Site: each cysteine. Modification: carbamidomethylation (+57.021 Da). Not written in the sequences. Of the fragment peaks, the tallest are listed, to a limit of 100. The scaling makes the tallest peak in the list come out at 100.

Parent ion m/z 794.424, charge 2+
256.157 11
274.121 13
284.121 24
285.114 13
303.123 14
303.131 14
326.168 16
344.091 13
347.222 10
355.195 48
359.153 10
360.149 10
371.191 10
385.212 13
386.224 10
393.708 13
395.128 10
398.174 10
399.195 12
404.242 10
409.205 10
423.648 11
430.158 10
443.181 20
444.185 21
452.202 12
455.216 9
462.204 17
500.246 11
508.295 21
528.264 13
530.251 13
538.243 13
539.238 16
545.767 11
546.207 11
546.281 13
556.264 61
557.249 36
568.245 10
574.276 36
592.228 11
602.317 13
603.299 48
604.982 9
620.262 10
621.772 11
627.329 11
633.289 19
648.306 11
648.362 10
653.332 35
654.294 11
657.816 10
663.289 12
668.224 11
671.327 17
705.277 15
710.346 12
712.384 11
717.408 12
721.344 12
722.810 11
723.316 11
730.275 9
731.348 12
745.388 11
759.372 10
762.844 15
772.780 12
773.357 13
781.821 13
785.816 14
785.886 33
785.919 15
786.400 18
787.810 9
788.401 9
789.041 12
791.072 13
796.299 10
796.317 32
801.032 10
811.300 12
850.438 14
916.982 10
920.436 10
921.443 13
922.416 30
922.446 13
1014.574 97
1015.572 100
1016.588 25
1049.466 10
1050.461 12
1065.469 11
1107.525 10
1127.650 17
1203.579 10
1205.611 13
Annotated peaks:
y4: 404.242
y7: 717.408
y10: 1014.574
y11: 1127.650
b3: 303.131
b6: 574.276
b7: 671.327
b3-H2O: 285.114
b5-H2O: 443.181
b6-H2O: 556.264
b6-NH3: 557.249
b7-NH3: 654.294
a6: 546.281
parent-NH3(2+): 785.919
y10 isotope: 1015.572
Leading candidate: SNTSALPISEIAAVSK
Assignment confidence: likely, 75%

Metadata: The digestion used trypsin. Source instrument: timsTOF Pro.